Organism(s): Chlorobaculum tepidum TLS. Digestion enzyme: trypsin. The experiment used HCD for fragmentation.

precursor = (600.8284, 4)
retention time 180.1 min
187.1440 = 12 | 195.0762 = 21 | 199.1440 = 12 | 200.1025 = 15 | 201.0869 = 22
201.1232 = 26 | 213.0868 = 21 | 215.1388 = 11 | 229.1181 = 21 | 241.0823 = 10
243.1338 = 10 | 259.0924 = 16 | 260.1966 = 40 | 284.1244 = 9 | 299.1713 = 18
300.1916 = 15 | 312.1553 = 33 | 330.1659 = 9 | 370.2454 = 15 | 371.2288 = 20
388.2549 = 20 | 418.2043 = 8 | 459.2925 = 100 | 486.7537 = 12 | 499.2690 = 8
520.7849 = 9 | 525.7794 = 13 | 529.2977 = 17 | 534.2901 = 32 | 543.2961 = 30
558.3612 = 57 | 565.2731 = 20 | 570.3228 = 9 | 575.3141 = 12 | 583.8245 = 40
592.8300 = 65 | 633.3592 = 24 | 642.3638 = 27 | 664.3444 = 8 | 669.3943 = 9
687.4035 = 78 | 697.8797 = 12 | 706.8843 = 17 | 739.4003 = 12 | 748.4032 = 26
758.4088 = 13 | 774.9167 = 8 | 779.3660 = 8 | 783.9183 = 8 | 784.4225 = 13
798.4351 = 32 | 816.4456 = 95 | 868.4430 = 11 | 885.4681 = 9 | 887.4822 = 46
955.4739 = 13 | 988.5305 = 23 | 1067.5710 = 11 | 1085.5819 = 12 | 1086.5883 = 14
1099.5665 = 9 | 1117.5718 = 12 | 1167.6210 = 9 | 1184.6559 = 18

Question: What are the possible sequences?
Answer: QKKEELESIVVETAEEVAQLK
Match confidence: 0.99
Other contenders: none

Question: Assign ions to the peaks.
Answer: 199.1440 = internal VV, 200.1025 = internal AQ, 201.0869 = internal AE, 201.1232 = internal SI, 215.1388 = internal EL-CO, 229.1181 = internal VE, 241.0823 = internal EE-H2O, 243.1338 = internal EL, 259.0924 = internal EE, 260.1966 = y2, 299.1713 = internal VAQ, 300.1916 = internal SIV, 312.1553 = internal LES-H2O, 330.1659 = internal LES, 370.2454 = y3-H2O, 371.2288 = y3-NH3, 388.2549 = y3, 459.2925 = y4, 486.7537 = b8 2+, 534.2901 = b9-H2O 2+, 543.2961 = b9 2+, 558.3612 = y5, 583.8245 = b10-H2O 2+, 592.8300 = b10 2+, 633.3592 = b11-H2O 2+, 642.3638 = b11 2+, 669.3943 = y6-H2O, 687.4035 = y6, 697.8797 = b12-H2O 2+, 706.8843 = b12 2+, 739.4003 = b6-NH3, 748.4032 = b13-H2O 2+, 783.9183 = b14-H2O 2+, 784.4225 = b14-H2O 2+ 13C, 798.4351 = y7-H2O, 816.4456 = y7, 868.4430 = b7-NH3, 885.4681 = b7, 887.4822 = y8, 955.4739 = b8-NH3, 988.5305 = y9, 1067.5710 = b9-H2O, 1085.5819 = b9, 1086.5883 = b9 13C, 1099.5665 = y10-H2O, 1117.5718 = y10, 1167.6210 = b10-NH3, 1184.6559 = b10
Looks chimeric with: ALTLYGKDPLKM(ox)FEDVFNER/4 at m/z 601.31, with 418.2043 = y3, 565.2731 = y4, 664.3444 = y5, 779.3660 = y6